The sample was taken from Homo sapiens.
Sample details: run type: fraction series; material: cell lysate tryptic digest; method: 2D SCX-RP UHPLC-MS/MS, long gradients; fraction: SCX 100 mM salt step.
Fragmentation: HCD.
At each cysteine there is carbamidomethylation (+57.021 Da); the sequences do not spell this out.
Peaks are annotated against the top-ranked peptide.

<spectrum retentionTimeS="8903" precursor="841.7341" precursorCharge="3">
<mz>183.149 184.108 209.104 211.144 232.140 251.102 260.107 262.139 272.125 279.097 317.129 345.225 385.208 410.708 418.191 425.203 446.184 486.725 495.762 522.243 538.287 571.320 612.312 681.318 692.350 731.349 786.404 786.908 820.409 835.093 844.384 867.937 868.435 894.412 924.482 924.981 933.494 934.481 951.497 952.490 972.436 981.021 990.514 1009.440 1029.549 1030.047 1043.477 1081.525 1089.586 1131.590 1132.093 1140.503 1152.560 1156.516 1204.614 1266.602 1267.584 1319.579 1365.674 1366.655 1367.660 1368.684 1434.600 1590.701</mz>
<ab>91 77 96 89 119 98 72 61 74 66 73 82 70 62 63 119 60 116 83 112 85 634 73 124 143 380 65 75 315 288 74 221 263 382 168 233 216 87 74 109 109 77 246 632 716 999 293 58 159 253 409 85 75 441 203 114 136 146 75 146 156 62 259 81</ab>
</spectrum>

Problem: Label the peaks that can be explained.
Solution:
232.140 y2 +GR
345.225 y3 +L
571.320 y5 +PE
731.349 y6 +C
894.412 y7 +Y
1009.440 y8 +D
1156.516 y9 +F
1319.579 y10 +Y
1434.600 y11 +D
1590.701 y13 +GV
209.104 b2 +AH
692.350 b6
820.409 b7 +Q
410.708 b7++
933.494 b8 +L
990.514 b9 +G
495.762 b9++
1089.586 b10 +V
1204.614 b11 +D
1367.660 b12 +Y
251.102 internal DY-CO
272.125 internal GVD
279.097 internal DY
385.208 internal LGVD
612.312 internal PSLWQ

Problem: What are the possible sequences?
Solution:
  AHPSLWQLGVDYFDYCPELGR 99%

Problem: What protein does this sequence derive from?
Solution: Nuclear pore complex protein Nup85 (NUP85, Q9BW27), residues 412 to 432.